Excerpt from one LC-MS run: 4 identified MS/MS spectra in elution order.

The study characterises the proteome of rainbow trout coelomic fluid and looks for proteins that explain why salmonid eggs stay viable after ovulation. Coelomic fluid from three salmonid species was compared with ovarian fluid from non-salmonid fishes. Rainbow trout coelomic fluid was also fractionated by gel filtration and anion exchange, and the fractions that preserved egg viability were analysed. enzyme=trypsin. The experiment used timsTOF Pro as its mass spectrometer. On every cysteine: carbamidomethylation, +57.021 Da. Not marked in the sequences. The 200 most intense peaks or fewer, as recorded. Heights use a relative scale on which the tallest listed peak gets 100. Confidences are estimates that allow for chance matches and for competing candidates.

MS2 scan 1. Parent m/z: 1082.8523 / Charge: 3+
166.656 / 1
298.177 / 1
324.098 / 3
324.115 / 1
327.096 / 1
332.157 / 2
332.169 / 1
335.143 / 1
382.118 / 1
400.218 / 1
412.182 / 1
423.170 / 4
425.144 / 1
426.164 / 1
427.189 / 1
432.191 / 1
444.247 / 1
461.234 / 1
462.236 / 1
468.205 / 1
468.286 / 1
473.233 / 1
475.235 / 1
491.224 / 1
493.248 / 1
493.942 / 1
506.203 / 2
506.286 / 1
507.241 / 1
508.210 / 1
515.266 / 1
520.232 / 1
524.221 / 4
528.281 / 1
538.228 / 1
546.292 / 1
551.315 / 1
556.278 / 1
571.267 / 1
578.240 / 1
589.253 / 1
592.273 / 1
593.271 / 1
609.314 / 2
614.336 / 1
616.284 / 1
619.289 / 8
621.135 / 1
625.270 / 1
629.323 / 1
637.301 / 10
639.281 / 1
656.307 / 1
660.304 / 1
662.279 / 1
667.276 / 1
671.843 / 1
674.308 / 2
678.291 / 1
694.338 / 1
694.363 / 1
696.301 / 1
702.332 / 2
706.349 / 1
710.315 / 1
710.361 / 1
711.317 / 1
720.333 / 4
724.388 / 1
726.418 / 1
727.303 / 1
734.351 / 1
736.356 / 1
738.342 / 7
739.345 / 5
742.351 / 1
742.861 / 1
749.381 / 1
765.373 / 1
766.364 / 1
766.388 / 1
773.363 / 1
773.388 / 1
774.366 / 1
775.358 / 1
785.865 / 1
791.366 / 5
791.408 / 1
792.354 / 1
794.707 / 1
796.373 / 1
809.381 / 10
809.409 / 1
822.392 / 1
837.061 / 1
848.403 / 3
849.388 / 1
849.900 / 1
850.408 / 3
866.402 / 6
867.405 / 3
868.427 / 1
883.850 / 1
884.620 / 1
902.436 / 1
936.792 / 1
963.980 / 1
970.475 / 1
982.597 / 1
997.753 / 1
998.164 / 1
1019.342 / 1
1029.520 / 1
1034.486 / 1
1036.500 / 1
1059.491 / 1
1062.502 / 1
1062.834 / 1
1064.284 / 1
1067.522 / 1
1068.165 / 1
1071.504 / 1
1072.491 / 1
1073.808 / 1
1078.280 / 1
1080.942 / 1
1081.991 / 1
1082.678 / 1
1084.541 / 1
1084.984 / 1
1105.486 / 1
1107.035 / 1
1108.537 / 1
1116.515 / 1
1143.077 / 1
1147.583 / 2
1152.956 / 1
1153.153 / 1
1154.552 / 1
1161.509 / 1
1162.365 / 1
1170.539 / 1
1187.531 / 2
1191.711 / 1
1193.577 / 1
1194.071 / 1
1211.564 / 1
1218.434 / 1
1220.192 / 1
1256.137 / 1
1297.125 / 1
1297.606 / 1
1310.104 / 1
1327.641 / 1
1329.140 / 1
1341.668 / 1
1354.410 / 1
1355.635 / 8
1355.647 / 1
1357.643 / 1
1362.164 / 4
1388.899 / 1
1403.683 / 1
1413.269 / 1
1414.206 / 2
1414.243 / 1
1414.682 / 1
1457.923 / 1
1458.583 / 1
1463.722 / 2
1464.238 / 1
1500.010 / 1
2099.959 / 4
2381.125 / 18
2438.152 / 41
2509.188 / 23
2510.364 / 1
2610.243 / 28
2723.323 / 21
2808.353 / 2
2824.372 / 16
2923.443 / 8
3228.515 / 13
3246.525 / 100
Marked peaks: b2 = 324.098, y2 = 335.143, b3 = 423.170, b4-H2O = 506.203, y4 = 507.241, internal-LCLQ = 515.266, b4 = 524.221, b5-H2O = 619.289, b5 = 637.301, b6-H2O = 720.333, b6 = 738.342, b6 isotope = 739.345, y15++ = 742.351, y16++ = 785.865, b7-H2O = 791.366, b7 = 809.381, b8-H2O = 848.403, b8 = 866.402, b8 isotope = 867.405, y19++ = 970.475, b10 = 1034.486, y10 = 1059.491, y21++ = 1107.035, y11 = 1116.515, b11 = 1147.583, y12-NH3 = 1170.539, y26-NH3++ = 1297.125, y14 = 1355.635, y27++ = 1362.164, y28-H2O++ = 1403.683, y20 = 2099.959, y23 = 2381.125, y24 = 2438.152, y25 = 2509.188, y26 = 2610.243, y27 = 2723.323, y28 = 2824.372, y29 = 2923.443, precursor = 3246.525
Proposed sequence: YCVTLTAGPALCLQQSQPAAGGTGLHSTACR, 90%
Error: -0.9 ppm
Backbone bonds with an ion: 17 of 30
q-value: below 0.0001

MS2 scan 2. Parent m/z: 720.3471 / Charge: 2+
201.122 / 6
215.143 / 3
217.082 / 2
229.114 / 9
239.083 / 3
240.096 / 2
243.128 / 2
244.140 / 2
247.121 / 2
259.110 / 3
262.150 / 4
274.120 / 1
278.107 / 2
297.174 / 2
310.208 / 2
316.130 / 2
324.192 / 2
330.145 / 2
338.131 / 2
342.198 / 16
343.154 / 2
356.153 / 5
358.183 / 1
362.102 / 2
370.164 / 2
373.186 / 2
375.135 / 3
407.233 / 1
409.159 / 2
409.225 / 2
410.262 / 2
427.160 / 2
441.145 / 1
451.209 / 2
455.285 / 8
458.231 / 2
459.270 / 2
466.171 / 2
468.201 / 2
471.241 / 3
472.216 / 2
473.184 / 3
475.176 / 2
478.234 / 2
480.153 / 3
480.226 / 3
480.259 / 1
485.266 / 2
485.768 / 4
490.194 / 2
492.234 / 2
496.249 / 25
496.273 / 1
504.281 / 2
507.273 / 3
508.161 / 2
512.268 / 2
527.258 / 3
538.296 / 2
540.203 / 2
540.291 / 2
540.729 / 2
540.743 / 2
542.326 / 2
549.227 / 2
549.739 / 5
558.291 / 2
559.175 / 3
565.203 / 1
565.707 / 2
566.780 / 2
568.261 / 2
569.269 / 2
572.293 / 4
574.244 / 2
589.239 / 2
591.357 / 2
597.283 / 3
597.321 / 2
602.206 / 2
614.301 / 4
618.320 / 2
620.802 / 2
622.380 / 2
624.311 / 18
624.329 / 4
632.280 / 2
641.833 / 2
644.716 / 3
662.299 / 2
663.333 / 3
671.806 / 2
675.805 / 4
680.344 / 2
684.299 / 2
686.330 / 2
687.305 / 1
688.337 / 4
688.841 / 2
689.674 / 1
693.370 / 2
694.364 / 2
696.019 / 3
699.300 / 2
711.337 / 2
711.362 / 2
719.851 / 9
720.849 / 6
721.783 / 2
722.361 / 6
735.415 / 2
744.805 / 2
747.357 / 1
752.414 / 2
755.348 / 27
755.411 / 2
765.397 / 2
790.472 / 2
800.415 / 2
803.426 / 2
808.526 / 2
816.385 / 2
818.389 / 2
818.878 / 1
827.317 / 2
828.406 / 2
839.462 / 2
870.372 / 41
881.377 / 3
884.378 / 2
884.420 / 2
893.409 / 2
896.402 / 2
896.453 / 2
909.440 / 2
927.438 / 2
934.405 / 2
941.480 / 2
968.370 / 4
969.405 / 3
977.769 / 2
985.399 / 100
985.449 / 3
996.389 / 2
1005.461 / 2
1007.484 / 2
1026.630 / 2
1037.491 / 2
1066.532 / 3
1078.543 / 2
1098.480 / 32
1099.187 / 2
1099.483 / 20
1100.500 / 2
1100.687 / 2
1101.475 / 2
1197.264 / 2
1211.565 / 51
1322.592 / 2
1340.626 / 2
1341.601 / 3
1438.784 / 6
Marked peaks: a2 = 201.122, b2 = 229.114, y2-H2O = 244.140, y2 = 262.150, b3-H2O = 324.192, b3 = 342.198, internal-DDM = 362.102, b4 = 455.285, internal-ELLD = 471.241, y4-H2O = 478.234, y4 = 496.249, y9-H2O++ = 540.743, y9++ = 549.739, y10-H2O++ = 597.283, y5 = 624.311, y11-NH3++ = 662.299, precursor-H2O++ = 711.337, y6 = 755.348, b7 = 816.385, y7 = 870.372, y8-NH3 = 968.370, y8 = 985.399, y9 = 1098.480, y9 isotope = 1099.483, y10 = 1211.565, y11-H2O = 1322.592, y11 = 1340.626
Proposed sequence: VELLDDMQSFSR, 99%
Error: +2.4 ppm
Backbone bonds with an ion: 9 of 11
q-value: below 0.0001

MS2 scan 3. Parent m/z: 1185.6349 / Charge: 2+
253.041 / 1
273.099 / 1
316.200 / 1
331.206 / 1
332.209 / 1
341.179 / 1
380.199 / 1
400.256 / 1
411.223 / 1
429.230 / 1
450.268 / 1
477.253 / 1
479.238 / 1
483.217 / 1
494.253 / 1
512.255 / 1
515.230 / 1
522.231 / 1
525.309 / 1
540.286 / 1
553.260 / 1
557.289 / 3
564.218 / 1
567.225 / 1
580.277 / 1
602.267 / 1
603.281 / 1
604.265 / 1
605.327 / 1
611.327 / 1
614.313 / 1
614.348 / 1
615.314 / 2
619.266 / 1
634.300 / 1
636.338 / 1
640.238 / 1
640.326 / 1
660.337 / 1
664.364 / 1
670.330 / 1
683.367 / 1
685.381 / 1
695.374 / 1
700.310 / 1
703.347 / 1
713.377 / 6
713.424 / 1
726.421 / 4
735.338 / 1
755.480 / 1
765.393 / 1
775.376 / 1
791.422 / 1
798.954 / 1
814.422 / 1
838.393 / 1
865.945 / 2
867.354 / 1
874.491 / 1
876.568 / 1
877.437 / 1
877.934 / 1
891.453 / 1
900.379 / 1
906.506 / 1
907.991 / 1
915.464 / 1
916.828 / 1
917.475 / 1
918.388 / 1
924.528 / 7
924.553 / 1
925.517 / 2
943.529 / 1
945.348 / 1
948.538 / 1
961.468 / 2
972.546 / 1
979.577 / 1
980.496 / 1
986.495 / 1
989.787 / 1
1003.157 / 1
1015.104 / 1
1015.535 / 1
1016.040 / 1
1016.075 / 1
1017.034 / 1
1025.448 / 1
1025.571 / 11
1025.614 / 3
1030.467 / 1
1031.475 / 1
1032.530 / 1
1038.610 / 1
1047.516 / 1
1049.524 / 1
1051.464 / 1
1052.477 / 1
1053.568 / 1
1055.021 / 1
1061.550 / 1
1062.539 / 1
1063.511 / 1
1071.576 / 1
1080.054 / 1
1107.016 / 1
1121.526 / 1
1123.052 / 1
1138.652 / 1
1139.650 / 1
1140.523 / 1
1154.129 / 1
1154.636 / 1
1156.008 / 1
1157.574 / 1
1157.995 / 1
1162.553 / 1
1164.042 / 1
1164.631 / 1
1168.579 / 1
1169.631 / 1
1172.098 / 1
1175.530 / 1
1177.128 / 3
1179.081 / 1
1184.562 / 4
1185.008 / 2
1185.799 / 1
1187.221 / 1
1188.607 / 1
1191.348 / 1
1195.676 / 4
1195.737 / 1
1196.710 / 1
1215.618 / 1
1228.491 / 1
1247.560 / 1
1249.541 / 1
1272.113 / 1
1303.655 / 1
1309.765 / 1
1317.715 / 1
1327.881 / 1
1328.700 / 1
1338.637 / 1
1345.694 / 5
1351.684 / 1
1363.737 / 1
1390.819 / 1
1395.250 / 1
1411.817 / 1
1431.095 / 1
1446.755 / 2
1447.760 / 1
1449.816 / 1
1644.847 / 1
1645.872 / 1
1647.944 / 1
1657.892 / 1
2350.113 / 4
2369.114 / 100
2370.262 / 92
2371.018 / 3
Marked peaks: y3 = 331.206, y3 isotope = 332.209, b4-H2O = 411.223, b4 = 429.230, b5 = 557.289, b6 = 614.313, a7 = 685.381, b7-H2O = 695.374, b7 = 713.377, y7 = 726.421, b8 = 814.422, y9-H2O = 906.506, y9 = 924.528, b9 = 961.468, y10 = 1025.571, y11 = 1138.652, y11 isotope = 1139.650, b11-H2O = 1157.574, precursor-NH3++ = 1177.128, y12 = 1195.676, b13 = 1345.694, b14 = 1446.755, b14 isotope = 1447.760, b16 = 1644.847, y16 = 1657.892, precursor = 2370.262
Proposed sequence: LVESQGVTM(ox)TLGITPTPNAIVGR, 90%
Error: -3.0 ppm
Backbone bonds with an ion: 12 of 22
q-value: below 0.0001

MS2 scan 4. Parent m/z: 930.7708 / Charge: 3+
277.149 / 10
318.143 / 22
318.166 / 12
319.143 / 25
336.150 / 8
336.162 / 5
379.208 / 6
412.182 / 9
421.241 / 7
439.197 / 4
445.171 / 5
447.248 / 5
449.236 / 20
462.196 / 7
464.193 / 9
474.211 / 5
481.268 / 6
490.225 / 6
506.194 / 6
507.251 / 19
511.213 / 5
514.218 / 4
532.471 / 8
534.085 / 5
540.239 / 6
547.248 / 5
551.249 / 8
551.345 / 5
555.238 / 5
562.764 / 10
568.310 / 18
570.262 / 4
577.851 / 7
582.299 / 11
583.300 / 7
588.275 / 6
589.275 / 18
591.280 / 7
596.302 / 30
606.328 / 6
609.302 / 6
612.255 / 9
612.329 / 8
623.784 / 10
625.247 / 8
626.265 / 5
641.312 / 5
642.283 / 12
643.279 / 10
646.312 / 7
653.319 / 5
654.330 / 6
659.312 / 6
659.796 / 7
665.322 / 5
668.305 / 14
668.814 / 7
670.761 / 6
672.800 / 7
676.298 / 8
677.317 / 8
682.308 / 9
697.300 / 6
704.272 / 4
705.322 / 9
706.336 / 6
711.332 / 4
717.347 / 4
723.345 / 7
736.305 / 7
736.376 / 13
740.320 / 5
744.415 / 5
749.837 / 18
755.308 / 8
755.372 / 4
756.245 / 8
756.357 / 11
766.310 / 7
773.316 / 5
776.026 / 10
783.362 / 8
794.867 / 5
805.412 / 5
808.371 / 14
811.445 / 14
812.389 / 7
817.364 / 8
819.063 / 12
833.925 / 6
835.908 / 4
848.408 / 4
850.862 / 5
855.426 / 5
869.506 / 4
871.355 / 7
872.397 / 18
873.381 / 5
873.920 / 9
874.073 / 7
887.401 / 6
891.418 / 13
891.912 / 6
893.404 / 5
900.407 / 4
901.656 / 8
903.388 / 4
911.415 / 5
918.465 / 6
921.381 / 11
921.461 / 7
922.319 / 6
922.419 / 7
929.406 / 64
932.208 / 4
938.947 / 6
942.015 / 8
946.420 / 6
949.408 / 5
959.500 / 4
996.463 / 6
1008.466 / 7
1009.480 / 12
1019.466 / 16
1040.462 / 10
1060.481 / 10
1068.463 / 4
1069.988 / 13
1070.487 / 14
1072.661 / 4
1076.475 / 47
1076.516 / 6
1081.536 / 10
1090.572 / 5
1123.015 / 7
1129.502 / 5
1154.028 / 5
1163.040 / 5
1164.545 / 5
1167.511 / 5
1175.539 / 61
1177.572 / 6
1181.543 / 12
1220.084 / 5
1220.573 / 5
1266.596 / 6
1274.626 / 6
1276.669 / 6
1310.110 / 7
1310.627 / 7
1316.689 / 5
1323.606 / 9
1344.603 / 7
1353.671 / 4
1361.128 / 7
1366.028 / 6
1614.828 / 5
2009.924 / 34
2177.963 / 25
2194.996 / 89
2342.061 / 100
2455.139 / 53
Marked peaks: b3-H2O = 318.143, b3 = 336.150, a4 = 421.241, b4 = 449.236, internal-FGQE = 462.196, y4 = 514.218, a5 = 568.310, y10++ = 588.275, b5 = 596.302, y5-NH3 = 625.247, y5 = 642.283, b6 = 653.319, y6-H2O = 755.308, y6 = 773.316, y7 = 872.397, y16++ = 891.418, y16++ isotope = 891.912, b8-NH3 = 893.404, y8-H2O = 911.415, y18-H2O++ = 996.463, b9 = 1009.480, y19-H2O++ = 1060.481, y9 = 1076.475, y21-NH3++ = 1163.040, y10 = 1175.539, b11 = 1181.543, y11 = 1274.626, y18 = 2009.924, y20-NH3 = 2177.963, y20 = 2194.996, y21 = 2342.061, y22 = 2455.139
Proposed sequence: ATYLFGQEVDGTAYVVFGVMQDDHK, 90%
Error: -3.6 ppm
Backbone bonds with an ion: 14 of 24
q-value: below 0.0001